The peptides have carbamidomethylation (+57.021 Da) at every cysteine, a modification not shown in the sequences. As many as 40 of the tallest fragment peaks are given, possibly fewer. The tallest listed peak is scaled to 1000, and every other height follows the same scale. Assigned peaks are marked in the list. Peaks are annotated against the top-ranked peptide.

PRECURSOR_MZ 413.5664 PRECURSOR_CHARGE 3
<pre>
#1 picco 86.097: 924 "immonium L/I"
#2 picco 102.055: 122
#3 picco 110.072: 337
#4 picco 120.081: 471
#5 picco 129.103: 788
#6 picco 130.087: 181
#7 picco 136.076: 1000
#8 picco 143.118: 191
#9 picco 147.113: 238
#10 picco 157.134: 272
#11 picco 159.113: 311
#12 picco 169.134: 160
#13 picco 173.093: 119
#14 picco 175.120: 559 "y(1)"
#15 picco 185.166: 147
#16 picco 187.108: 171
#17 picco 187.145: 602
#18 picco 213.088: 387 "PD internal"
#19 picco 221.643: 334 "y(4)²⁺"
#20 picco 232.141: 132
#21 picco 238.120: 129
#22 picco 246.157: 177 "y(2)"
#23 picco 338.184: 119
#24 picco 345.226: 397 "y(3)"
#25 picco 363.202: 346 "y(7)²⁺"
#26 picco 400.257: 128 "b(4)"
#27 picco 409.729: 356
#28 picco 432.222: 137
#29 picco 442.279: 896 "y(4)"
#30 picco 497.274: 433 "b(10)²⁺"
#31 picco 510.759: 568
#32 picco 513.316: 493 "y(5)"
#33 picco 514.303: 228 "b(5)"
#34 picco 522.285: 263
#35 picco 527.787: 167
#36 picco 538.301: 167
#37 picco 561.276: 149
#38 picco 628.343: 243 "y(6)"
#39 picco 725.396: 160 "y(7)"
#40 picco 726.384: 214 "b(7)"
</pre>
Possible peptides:
  KSALNPDAPVAR, very strong, 99%
Formula: C53H91N17O17
Precursor error: -0.4 ppm
Intensity explained: 45%
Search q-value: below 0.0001
Order taken from the database: K1-L4

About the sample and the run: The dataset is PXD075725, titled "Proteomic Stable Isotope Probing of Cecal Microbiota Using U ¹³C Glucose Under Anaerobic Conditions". Digestion protease: trypsin. MS/MS on Orbitrap Fusion Lumos, fragmentation by HCD.